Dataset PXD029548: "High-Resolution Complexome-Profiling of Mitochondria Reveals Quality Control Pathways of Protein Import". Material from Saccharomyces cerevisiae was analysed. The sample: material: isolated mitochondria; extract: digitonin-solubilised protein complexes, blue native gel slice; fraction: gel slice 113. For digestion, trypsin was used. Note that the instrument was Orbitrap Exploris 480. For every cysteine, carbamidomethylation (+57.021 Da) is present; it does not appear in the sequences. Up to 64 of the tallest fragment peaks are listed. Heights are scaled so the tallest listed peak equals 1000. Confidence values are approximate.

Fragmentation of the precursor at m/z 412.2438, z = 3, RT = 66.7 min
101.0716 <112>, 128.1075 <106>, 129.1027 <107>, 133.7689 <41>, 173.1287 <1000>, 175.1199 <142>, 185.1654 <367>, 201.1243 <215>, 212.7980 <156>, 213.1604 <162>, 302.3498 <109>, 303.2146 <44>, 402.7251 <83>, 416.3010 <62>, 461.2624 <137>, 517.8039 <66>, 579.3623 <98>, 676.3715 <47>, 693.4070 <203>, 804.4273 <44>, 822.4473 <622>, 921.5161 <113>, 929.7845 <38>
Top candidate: TVLVENYLKR
Reliability: near certain
Modified residues: none; Formula: C56H95N15O16; Calculated mass: 1233.7081 Da; Share of listed intensity explained: 82%; Bond coverage: 8 of 9; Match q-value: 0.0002; Protein match: [Pyruvate dehydrogenase (acetyl-transferring)] kinase 2, mitochondrial (PKP2, P53170); Protein's organism: Saccharomyces cerevisiae; Measured neutral mass: 1233.710 Da
Annotated peaks:
m/z 173.1287: a2
m/z 175.1199: y1
m/z 185.1654: internal VL-CO
m/z 201.1243: b2
m/z 213.1604: internal VL
m/z 303.2146: y2
m/z 402.7251: y6-H2O^2+
m/z 416.3010: y3
m/z 461.2624: y7^2+
m/z 517.8039: y8^2+
m/z 579.3623: y4
m/z 676.3715: y5-NH3
m/z 693.4070: y5
m/z 822.4473: y6
m/z 921.5161: y7